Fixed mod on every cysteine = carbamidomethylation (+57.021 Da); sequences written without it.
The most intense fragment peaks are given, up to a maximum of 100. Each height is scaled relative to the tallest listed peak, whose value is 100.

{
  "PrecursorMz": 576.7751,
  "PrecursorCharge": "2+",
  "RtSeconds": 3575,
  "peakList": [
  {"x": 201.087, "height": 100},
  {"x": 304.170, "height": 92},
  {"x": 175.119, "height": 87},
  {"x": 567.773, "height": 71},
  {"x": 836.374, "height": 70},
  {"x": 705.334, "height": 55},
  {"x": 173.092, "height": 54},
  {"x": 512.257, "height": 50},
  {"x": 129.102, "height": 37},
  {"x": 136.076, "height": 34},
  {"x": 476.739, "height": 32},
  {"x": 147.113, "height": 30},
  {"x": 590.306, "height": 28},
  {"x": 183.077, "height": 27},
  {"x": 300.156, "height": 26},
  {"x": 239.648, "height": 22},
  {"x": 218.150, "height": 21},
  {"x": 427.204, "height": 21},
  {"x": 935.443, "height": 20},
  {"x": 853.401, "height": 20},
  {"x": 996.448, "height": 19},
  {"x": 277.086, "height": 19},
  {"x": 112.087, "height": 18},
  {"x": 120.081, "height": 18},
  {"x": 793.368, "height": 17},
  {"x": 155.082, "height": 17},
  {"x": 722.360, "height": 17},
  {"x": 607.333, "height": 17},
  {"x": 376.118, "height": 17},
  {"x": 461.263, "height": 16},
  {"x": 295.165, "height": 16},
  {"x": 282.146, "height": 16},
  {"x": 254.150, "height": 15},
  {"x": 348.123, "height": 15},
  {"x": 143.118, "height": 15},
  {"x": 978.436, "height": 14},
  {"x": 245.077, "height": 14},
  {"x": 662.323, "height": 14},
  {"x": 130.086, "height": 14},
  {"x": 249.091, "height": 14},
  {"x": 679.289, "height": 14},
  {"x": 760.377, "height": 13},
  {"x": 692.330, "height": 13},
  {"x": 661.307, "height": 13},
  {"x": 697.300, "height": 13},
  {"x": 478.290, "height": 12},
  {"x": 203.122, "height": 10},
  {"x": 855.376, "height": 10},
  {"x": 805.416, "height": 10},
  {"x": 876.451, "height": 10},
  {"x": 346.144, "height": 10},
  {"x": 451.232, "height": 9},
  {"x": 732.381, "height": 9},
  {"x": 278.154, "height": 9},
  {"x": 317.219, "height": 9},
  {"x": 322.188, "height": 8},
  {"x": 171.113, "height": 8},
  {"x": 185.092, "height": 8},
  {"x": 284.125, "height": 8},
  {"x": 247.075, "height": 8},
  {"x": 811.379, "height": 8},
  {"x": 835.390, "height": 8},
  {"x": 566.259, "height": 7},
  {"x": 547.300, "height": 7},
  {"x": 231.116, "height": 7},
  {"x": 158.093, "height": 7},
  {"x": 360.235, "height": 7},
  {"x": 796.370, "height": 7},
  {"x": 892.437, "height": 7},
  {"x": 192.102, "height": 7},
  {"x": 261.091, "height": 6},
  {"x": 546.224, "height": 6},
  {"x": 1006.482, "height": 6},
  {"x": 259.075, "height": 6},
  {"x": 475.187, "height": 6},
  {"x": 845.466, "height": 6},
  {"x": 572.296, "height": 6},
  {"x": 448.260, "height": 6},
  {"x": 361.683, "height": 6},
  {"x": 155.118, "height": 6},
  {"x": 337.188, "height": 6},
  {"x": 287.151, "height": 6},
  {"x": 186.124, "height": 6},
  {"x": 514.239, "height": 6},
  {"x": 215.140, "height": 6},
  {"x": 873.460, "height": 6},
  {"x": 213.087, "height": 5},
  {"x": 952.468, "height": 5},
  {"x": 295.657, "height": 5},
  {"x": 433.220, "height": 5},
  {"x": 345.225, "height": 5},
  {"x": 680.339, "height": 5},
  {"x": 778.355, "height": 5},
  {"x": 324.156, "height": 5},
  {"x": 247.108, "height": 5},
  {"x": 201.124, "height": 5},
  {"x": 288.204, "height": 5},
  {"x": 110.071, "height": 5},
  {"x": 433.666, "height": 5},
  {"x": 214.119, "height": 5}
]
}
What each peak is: y1 175.119, y3 478.290, y4 607.333, y4++ 304.170, y5 722.360, y5++ 361.683, y6 853.401, y6++ 427.204, y7 952.468, y7++ 476.739, y8++ 512.257, b2 201.087, b3 300.156, b5 546.224, b8 978.436, y1-NH3 158.093, y3-NH3 461.263, y4-NH3 590.306, y4-H2O++ 295.165, y4-NH3++ 295.657, y5-NH3 705.334, y6-H2O 835.390, y6-NH3 836.374, y7-NH3 935.443, y8-NH3 1006.482, b2-H2O 183.077, b3-H2O 282.146, a2 173.092, prec-H2O++ 567.773, internal AV-CO 143.118, internal AV 171.113, internal VM-CO 203.122, internal VM 231.116, internal DE 245.077, internal MD 247.075, internal VMD 346.144, internal MDE 376.118, internal EFR 433.220, internal VMDE 475.187, imm R-NH3 112.087, imm F 120.081
Candidates, best first:
1. EAVMDEFRR, near certain, 99%
Mods: none | Monoisotopic mass: 1151.5393 Da | Bonds covered: 7 of 8 | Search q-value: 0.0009 | Source protein: Acetaldehyde dehydrogenase (Acetylating) (HMPREF0397_1819, D5RF33) | Location: 260-268 | Measured neutral mass: 1151.536 Da | Order taken from the database: F7-R8

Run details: The sample was prepared from Fusobacterium nucleatum subsp. nucleatum ATCC 23726. Recorded for this sample: strain: ATCC 23726; material: cells; genome: NZ_CP028109.1. Digestion was done with trypsin. The mass spectrometer used was Orbitrap Fusion, with HCD as the fragmentation method.